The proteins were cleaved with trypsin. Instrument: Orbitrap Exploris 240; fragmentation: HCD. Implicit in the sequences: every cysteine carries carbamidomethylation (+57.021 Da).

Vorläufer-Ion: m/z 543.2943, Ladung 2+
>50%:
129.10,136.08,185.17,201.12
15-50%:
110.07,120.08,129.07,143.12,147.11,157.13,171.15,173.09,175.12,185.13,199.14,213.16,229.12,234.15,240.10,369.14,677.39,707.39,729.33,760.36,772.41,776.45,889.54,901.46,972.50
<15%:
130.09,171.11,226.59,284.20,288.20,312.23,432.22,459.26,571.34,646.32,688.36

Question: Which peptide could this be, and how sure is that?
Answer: IAEGGSPWLR
Est. probability: 99%

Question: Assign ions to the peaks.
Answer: [(175.12, "y(1)"), (288.20, "y(2)"), (571.34, "y(4)"), (772.41, "y(7)"), (901.46, "y(8)"), (972.50, "y(9)"), (185.13, "b(2)"), (157.13, "a(2)")]